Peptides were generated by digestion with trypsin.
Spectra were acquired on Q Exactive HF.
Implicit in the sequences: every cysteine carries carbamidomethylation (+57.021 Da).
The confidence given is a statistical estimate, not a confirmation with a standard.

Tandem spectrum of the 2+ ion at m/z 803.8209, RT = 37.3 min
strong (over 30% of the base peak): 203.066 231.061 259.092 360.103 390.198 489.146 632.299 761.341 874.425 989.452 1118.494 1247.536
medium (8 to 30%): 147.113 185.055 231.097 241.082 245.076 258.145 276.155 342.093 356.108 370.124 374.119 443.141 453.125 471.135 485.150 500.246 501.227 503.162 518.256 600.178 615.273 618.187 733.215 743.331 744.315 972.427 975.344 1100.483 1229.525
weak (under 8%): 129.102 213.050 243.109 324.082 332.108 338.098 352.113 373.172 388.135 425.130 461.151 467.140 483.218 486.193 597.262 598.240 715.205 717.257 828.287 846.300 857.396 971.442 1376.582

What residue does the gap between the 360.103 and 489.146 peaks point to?
Gap: 129.043 | Match: glutamate (E) | Residue mass: 129.043

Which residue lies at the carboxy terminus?
K = lysine.

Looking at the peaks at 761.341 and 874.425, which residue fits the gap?
The residue matching the gap of 113.084 is leucine or isoleucine (L/I), residue mass 113.084.

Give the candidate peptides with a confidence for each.
1. DDEEEDLENQNEK [99%]

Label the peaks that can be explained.
129.102 is y1-18 | 147.113 is y1 | 203.066 is a2 | 213.050 is b2-18 | 231.061 is b2 | 231.097 is internal EE-28 | 241.082 is internal EE-18 | 243.109 is internal NQ | 245.076 is internal DE | 258.145 is y2-18 | 259.092 is internal EE | 276.155 is y2 | 332.108 is a3 | 342.093 is b3-18 | 356.108 is internal DEE-18 | 360.103 is b3 | 370.124 is internal EEE-18 | 373.172 is y3-17 | 374.119 is internal DEE | 388.135 is internal EEE | 390.198 is y3 | 461.151 is a4 | 471.135 is b4-18 | 486.193 is internal ENQN | 489.146 is b4 | 500.246 is y4-18 | 501.227 is y4-17 | 503.162 is internal DEEE | 518.256 is y4 | 600.178 is b5-18 | 615.273 is y5-17 | 618.187 is b5 | 632.299 is y5 | 715.205 is b6-18 | 733.215 is b6 | 743.331 is y6-18 | 744.315 is y6-17 | 761.341 is y6 | 828.287 is b7-18 | 846.300 is b7 | 857.396 is y7-17 | 874.425 is y7 | 971.442 is y8-18 | 972.427 is y8-17 | 975.344 is b8 | 989.452 is y8 | 1100.483 is y9-18 | 1118.494 is y9 | 1229.525 is y10-18 | 1247.536 is y10 | 1376.582 is y11

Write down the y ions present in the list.
y1, y2, y3, y4, y5, y6, y7, y8, y9, y10 and y11.